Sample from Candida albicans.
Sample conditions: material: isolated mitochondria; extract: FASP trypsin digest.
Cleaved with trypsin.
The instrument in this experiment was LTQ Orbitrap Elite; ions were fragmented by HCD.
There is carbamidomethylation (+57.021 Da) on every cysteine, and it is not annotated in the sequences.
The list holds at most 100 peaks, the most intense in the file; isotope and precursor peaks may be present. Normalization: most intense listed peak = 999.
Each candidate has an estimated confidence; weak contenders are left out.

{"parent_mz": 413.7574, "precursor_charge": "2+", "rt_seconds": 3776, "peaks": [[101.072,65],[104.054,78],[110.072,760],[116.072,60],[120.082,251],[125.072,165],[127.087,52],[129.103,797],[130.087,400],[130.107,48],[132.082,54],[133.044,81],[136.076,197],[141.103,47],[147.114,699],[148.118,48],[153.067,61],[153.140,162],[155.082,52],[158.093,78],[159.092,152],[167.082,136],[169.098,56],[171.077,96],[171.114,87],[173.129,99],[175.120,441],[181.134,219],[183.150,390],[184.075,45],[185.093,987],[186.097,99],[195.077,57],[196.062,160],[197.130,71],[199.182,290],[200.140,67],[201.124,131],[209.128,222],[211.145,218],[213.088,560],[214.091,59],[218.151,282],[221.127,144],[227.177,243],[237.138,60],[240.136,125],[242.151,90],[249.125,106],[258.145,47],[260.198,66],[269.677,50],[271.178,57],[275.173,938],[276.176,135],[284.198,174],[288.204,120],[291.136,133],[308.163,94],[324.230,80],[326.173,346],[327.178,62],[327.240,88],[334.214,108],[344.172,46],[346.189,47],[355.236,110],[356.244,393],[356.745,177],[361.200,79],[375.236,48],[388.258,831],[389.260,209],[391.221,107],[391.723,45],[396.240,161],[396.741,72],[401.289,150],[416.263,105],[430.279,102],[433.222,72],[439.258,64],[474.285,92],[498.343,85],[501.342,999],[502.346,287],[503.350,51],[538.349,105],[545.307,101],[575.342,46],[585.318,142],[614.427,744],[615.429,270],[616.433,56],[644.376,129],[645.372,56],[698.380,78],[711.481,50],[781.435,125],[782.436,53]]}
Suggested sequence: DPLLLGAK
Conf.: almost certain, 99%
Alternative assignments: none
Mods: none | Monoisotopic mass: 825.4960 Da | Precursor error: +5.1 ppm | Explained intensity: 63% | Backbone bonds with an ion: 7 of 7
Labelled peaks: y1 +K 147.114, y2 +A 218.151, y3 +G 275.173, y4 +L 388.258, y5 +L 501.342, y6 +L 614.427, y7 +P 711.481, y7++ 356.244, b2 +DP 213.088, b3 +L 326.173, b4 +L 439.258, y1-H2O 129.103, y1-NH3 130.087, y2-H2O 200.140, y2-NH3 201.124, y3-NH3 258.145, b2-H2O 195.077, b3-H2O 308.163, a2 185.093, internal LG 171.114, internal PL-CO 183.150, internal LL-CO 199.182, internal PL 211.145, internal LL 227.177, internal LGA 242.151, internal LLG 284.198, internal PLL 324.230, internal LLGA 355.236, y1-H2O iso1 130.107, y1 iso1 148.118, a2 iso1 186.097, b2 iso1 214.091, y3 iso1 276.176, b3 iso1 327.178, y7++ iso1 356.745, y4 iso1 389.260, y5 iso1 502.346, y5 iso2 503.350, y6 iso1 615.429, y6 iso2 616.433
Further peaks fit a co-eluting peptide: VGSLVHVDAALR, 3+, precursor 412.91. Ions: y1 175.120, y2 288.204, y4 430.279, y5 545.307, y6 644.376, y7 781.435